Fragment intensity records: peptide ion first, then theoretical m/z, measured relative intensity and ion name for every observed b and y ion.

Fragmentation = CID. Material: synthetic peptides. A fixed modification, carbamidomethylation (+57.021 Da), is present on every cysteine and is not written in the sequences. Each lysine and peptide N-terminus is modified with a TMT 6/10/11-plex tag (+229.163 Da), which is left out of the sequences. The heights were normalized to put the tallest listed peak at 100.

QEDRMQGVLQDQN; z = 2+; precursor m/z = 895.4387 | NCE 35
(1432.649, 1) [y_12] (1414.731, 4) [b_10] (1303.606, 3) [y_11] (1286.672, 4) [b_9] (1188.579, 14) [y_10] (1173.588, 10) [b_8] (1074.520, 2) [b_7] (1032.478, 1) [y_9]
(1017.498, 5) [b_6] (889.440, 1) [b_5] (829.412, 28) [b_12^2] (765.383, 100) [b_11^2] (758.399, 5) [b_4] (716.828, 13) [y_12^2] (716.357, 9) [y_6] (707.869, 19) [b_10^2]
(652.307, 2) [y_11^2] (643.840, 5) [b_9^2] (617.289, 2) [y_5] (602.298, 14) [b_3] (594.793, 2) [y_10^2] (587.298, 5) [b_8^2] (537.764, 3) [b_7^2] (504.205, 1) [y_4]
(487.271, 3) [b_2] (376.146, 1) [y_3] (358.229, 5) [b_1]

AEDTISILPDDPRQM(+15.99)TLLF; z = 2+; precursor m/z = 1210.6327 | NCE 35
(1875.988, 2) [y_16] (1661.857, 2) [y_14] (1461.741, 4) [y_12] (1399.715, 90) [b_11] (1348.657, 8) [y_11] (1284.688, 13) [b_10] (1169.661, 3) [b_9] (1136.577, 3) [y_9]
(1128.093, 6) [b_18^2] (1072.609, 41) [b_8] (1071.551, 4) [b_17^2] (1021.550, 100) [y_8] (959.525, 20) [b_7] (846.441, 8) [b_6] (759.409, 10) [b_5] (731.374, 2) [y_12^2]
(646.325, 4) [b_4] (545.277, 12) [b_3] (430.250, 1) [b_2]

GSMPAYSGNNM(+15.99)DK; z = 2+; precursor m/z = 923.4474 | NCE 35
(1470.619, 67) [b_12] (1341.631, 67) [y_10] (1173.541, 17) [y_8] (1010.477, 33) [y_7] (836.417, 33) [b_6] (673.354, 17) [b_5] (671.319, 33) [y_10^2] (505.264, 67) [b_3]
(376.276, 100) [y_1] (374.224, 17) [b_2]

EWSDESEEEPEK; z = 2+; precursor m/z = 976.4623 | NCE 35
(1593.712, 15) [y_11] (1576.649, 13) [b_11] (1447.606, 2) [b_10] (1407.632, 14) [y_10] (1350.553, 69) [b_9] (1320.600, 9) [y_9] (1221.511, 36) [b_8] (1205.573, 45) [y_8]
(1092.468, 24) [b_7] (1076.531, 29) [y_7] (989.499, 5) [y_6] (963.426, 6) [b_6] (876.394, 28) [b_5] (860.456, 22) [y_5] (747.351, 90) [b_4] (731.414, 21) [y_4]
(632.324, 9) [b_3] (603.290, 18) [y_8^2] (602.371, 100) [y_3] (545.292, 13) [b_2] (505.318, 4) [y_2] (376.276, 30) [y_1] (359.213, 19) [b_1]

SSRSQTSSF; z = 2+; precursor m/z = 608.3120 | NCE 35
(1050.538, 3) [b_8] (963.506, 11) [b_7] (899.422, 15) [y_8] (876.474, 5) [b_6] (812.390, 5) [y_7] (775.426, 6) [b_5] (656.289, 1) [y_6] (647.367, 10) [b_4]
(569.257, 15) [y_5] (560.335, 26) [b_3] (525.773, 100) [b_8^2] (482.256, 59) [b_7^2] (450.215, 7) [y_8^2] (441.198, 12) [y_4] (438.740, 20) [b_6^2] (406.698, 3) [y_7^2]
(404.234, 8) [b_2] (388.217, 7) [b_5^2] (340.150, 9) [y_3] (324.187, 9) [b_4^2] (317.202, 15) [b_1] (253.118, 23) [y_2]